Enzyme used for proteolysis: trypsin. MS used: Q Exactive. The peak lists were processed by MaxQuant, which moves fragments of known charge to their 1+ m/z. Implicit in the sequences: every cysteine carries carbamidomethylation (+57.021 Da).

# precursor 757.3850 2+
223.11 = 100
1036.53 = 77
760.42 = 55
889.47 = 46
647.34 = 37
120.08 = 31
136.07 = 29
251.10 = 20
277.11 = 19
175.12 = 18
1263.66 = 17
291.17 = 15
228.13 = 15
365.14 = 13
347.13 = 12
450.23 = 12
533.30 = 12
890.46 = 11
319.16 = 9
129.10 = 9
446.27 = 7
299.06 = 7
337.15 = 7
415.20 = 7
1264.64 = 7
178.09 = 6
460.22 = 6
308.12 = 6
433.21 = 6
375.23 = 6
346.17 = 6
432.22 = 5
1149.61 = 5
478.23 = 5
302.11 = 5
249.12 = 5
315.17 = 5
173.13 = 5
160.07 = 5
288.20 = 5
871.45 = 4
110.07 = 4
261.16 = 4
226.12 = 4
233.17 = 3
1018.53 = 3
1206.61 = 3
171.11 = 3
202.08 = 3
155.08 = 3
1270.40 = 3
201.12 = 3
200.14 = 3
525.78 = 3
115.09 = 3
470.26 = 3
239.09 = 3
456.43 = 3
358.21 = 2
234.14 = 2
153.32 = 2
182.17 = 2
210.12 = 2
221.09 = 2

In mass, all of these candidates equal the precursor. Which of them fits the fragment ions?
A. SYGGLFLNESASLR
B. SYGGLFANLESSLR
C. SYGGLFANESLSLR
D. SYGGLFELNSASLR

SYGGLFELNSASLR, option D. Count of matched b and y ions: 13 for A, 11 for B, 11 for C and 15 for D.

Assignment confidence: high
Identified fragments: 120.08 (immonium F); 136.07 (immonium Y); 171.11 (GL internal); 173.13 (SL-CO internal); 175.12 (y1); 200.14 (LN-CO internal); 201.12 (SL internal); 202.08 (NS internal); 221.09 (YG internal); 223.11 (a2); 228.13 (LN internal); 233.17 (LF-CO internal); 249.12 (FE-CO internal); 251.10 (b2); 261.16 (LF internal); 277.11 (FE internal); 288.20 (y2); 308.12 (b3); 315.17 (LNS internal); 337.15 (a4); 347.13 (b4-H2O); 358.21 (y3-NH3); 365.14 (b4); 375.23 (y3); 446.27 (y4); 450.23 (a5); 460.22 (b5-H2O); 478.23 (b5); 533.30 (y5); 647.34 (y6); 760.42 (y7); 871.45 (y8-H2O); 889.47 (y8); 1018.53 (y9-H2O); 1036.53 (y9); 1149.61 (y10); 1263.66 (y12)